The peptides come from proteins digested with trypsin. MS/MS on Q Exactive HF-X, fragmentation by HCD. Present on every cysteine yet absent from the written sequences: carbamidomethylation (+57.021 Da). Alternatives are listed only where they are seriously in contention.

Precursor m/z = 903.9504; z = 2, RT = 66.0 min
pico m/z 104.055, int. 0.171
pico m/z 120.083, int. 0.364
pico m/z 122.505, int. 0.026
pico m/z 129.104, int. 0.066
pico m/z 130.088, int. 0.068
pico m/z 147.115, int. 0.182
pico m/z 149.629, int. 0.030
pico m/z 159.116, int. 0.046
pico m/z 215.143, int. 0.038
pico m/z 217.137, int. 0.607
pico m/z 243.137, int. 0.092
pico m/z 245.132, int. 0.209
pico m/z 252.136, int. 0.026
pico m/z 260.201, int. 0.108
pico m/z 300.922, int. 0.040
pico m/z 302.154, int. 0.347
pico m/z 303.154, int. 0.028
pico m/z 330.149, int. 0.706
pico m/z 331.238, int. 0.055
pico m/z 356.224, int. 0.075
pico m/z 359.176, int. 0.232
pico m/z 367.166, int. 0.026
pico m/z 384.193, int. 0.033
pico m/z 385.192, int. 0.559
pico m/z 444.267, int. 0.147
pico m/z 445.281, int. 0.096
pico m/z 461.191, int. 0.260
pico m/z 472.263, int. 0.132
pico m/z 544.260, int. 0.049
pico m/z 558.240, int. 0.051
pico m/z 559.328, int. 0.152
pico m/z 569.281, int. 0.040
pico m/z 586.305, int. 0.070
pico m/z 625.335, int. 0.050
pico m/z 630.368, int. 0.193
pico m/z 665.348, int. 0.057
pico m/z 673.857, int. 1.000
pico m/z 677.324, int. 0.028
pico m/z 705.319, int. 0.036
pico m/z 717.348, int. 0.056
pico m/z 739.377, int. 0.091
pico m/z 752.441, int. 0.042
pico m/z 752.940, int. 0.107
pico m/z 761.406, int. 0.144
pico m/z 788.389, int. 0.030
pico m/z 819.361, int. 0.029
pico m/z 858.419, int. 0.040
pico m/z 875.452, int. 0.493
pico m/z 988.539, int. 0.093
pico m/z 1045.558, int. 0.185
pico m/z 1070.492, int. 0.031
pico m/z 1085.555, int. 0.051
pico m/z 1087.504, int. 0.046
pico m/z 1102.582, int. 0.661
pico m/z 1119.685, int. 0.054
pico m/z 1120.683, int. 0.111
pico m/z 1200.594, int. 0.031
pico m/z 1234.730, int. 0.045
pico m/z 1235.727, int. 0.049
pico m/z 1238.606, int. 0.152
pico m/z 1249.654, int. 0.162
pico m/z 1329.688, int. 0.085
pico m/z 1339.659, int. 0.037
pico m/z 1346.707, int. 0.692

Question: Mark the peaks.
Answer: 147.115 y1; 260.201 y2; 331.238 y3; 445.281 y4; 559.328 y5; 630.368 y6; 761.406 y7; 875.452 y8; 988.539 y9; 1045.558 y10; 1102.582 y11; 1249.654 y12; 625.335 y12 2+; 1346.707 y13; 673.857 y13 2+; 739.377 y14 2+; 330.149 b3; 461.191 b4; 558.240 b5; 705.319 b6; 819.361 b8; 129.104 y1-H2O; 130.088 y1-NH3; 858.419 y8-NH3; 1085.555 y11-NH3; 1329.688 y13-NH3; 665.348 y13-NH3 2+; 302.154 a3; 677.324 a6; 217.137 internal-PF-CO; 245.132 internal-PF; 359.176 internal-PFGG; 472.263 internal-PFGGI; 586.305 internal-PFGGIN; 104.055 Imm-M; 120.083 Imm-F

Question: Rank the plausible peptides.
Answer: (pyro)-QAFMPFGGINMANNALK
Posterior probability: 0.99
Other possibilities: -